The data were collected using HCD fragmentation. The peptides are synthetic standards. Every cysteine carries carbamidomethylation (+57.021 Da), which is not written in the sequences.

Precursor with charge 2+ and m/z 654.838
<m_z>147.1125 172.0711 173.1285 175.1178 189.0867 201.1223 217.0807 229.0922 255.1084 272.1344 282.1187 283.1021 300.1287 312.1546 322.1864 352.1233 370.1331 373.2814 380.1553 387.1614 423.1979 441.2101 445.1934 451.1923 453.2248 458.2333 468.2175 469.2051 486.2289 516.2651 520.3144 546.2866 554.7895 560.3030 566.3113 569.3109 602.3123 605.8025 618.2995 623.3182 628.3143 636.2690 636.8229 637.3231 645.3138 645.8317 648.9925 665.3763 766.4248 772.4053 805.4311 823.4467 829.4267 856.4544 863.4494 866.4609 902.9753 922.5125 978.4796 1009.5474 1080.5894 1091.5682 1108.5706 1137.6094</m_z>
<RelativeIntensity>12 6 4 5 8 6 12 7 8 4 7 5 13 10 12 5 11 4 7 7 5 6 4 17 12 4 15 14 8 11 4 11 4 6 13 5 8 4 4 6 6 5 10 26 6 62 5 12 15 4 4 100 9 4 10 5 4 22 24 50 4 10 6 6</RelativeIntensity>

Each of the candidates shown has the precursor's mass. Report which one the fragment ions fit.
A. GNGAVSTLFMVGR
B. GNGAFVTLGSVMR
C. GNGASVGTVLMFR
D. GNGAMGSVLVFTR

C, GNGASVGTVLMFR. Matched b and y ions: 11 for A, 8 for B, 18 for C and 8 for D.

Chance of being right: 99%
Peaks accounted for:
- 172.0711: b2
- 173.1285: int(TV-CO)
- 175.1178: y1
- 201.1223: int(TV)
- 229.0922: b3
- 272.1344: a4
- 282.1187: b4-H2O
- 283.1021: b4-NH3
- 300.1287: b4
- 322.1864: y2
- 370.1331: b5-NH3
- 387.1614: b5
- 453.2248: y3
- 458.2333: a6
- 468.2175: b6-H2O
- 469.2051: b6-NH3
- 486.2289: b6
- 560.3030: y11-H2O^2+
- 566.3113: y4
- 569.3109: y11^2+
- 645.8317: precursor-H2O^2+
- 665.3763: y5
- 766.4248: y6
- 805.4311: y7-H2O
- 823.4467: y7
- 856.4544: b10
- 922.5125: y8
- 1009.5474: y9
- 1080.5894: y10
- 1137.6094: y11